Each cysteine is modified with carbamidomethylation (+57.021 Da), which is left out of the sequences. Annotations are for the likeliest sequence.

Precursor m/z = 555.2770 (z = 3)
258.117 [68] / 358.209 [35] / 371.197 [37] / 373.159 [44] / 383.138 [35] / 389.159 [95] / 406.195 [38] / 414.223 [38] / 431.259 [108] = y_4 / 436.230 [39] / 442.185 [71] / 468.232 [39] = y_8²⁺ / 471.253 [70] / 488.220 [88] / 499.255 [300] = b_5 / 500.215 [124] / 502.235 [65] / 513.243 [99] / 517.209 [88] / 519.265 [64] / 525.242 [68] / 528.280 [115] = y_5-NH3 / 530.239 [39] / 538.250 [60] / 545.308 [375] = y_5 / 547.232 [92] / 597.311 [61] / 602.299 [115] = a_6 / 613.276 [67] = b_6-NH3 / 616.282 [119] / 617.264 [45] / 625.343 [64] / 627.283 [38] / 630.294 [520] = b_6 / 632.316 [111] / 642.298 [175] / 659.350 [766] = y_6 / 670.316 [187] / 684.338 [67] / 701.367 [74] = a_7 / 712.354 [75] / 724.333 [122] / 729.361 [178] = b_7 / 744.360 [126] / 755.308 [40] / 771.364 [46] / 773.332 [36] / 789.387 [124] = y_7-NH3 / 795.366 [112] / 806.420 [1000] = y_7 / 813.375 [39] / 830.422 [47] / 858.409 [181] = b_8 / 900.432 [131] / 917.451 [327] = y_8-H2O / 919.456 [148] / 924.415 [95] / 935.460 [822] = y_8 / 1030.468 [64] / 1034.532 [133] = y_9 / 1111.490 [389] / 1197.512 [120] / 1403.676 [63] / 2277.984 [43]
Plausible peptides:
1. IQAGEMVEFNNGNIK 0.99
Chemical formula: C71H114N20O24S
Theoretical neutral mass: 1662.8036 Da
Matched intensity: 57%
Bond coverage: 7 of 14
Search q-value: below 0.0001
From protein: ATP synthase subunit alpha (atp1, A0A222AK68)
Taxon: Phytophthora nicotianae
Precursor neutral mass: 1662.809 Da
Residues the ladder does not order: I1-E5, G12-K15

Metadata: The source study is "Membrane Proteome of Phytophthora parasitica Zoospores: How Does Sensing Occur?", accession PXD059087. Species sampled: Phytophthora nicotianae. Sample details: material: zoospore flagella membrane fraction; time: zoospore stage; medium: V8 liquid medium, then 2% water agar for 7 days, zoospores released in water; extract: membrane-enriched (Mem-PER), SDS-PAGE gel band in-gel tryptic digest. Proteolysis was carried out with trypsin. Instrument: timsTOF Pro.